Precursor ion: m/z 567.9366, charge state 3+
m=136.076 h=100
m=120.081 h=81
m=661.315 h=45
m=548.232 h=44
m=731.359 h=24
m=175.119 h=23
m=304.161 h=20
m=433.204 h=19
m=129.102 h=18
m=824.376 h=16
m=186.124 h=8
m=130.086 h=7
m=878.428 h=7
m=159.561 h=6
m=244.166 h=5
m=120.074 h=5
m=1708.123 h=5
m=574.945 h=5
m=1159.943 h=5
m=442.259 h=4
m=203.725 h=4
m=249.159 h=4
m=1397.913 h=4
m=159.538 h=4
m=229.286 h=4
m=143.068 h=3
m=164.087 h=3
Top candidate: (+57.02)-KTSLEDFYLDEER (confidence 0.45); else K(+57.02)TSLEDFYLDEER (confidence 0.15); else KTSLE(+57.02)DFYLDEER (confidence 0.15); else KTSLED(+57.02)FYLDEER (confidence 0.10)
The doubt is over which residue is modified.
Measured neutral mass: 1700.788 Da
Assignments, assuming the first: 136.076 -> Y immonium; 120.081 -> F immonium; 661.315 -> y5; 548.232 -> y4; 731.359 -> b6; 175.119 -> y1; 304.161 -> y2; 433.204 -> y3; 824.376 -> y6; 186.124 -> b1; 878.428 -> b7

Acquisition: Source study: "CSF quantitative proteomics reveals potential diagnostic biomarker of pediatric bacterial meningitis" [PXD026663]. Organism(s): Homo sapiens. Experimental condition: material: cerebrospinal fluid. For digestion, trypsin was used. The instrument was Q Exactive. Multiply charged fragments may be listed at their singly charged m/z, since the data were charge-deconvoluted.